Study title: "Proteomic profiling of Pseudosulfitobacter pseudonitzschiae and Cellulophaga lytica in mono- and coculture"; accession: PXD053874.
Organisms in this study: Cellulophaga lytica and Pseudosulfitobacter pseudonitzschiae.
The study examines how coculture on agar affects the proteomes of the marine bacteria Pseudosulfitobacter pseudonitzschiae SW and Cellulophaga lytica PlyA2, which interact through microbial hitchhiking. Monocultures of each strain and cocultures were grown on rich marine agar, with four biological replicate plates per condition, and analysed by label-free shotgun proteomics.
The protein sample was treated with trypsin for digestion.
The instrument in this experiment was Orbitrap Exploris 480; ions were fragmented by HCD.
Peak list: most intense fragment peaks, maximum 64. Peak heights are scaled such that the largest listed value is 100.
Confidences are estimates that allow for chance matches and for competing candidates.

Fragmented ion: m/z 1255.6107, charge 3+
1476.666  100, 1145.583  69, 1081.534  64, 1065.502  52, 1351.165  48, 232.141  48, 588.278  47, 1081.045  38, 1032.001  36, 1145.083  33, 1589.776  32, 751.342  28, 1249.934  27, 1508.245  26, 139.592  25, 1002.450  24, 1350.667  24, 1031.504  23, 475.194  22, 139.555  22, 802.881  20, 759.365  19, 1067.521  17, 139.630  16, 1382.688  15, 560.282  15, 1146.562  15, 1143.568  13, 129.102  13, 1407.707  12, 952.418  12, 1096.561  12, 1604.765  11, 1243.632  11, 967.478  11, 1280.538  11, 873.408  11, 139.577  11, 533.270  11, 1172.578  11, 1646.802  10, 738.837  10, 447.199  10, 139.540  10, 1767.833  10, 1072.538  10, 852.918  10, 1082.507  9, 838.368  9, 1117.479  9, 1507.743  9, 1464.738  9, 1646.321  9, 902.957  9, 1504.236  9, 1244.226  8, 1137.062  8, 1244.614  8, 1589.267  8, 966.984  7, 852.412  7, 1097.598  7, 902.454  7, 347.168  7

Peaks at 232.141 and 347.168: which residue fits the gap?
The residue matching the gap of 115.027 is aspartate (D), residue mass 115.027.

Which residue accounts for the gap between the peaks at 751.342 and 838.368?
gap=87.026; residue=serine (S); residue mass=87.032

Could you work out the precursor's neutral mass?
That works out to 3763.810 Da: (m/z − 1.00728) × 3.

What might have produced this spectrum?
YSSHLYSNLPNKATNIEEVKPVYDENPESVDGR (99%)

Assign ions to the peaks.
[(232.141, "y2+"), (347.168, "y3+"), (533.270, "y5+"), (759.365, "y7+"), (873.408, "y8+"), (1002.450, "y9+"), (1117.479, "y10+"), (1280.538, "y11+"), (1476.666, "y13+"), (738.837, "y13++"), (1604.765, "y14+"), (802.881, "y14++"), (852.412, "y15++"), (1350.667, "y24++"), (1507.743, "y27++"), (1589.267, "y28++"), (475.194, "b4+"), (588.278, "b5+"), (751.342, "b6+"), (838.368, "b7+"), (952.418, "b8+"), (1065.502, "b9+"), (902.454, "b16++"), (966.984, "b17++"), (1031.504, "b18++"), (1145.083, "b20++"), (447.199, "a4+"), (560.282, "a5+"), (1249.934, "parent-NH3+++"), (852.918, "y15++ 13C"), (902.957, "b16++ 13C"), (967.478, "b17++ 13C"), (1032.001, "b18++ 13C"), (1145.583, "b20++ 13C"), (1351.165, "y24++ 13C"), (1508.245, "y27++ 13C")]

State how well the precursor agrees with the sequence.
The calculated m/z equals 1255.6061; accordingly, the error equals +3.6 ppm.

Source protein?
3-methyl-2-oxobutanoate dehydrogenase (2-methylpropanoyl-transferring) (Celly_2779, F0RB19, Cellulophaga lytica), residues 440 to 472.